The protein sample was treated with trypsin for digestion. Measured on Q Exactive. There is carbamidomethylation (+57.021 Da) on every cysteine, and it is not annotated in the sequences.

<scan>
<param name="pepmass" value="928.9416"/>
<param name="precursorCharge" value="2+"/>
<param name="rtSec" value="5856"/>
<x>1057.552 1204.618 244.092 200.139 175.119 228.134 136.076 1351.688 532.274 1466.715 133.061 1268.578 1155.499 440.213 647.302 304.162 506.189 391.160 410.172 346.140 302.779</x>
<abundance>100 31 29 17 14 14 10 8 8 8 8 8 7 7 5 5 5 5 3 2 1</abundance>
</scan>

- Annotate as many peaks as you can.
  y1 175.119, y2 304.162, y4 532.274, y5 647.302, y9 1057.552, y10 1204.618, y11 1351.688, y12 1466.715, b2 244.092, b3 391.160, b4 506.189, int(FDF) 410.172

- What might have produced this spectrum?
  DQFDFFPLTVDVEER
Confidence in the match: secure

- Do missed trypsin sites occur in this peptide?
  None present.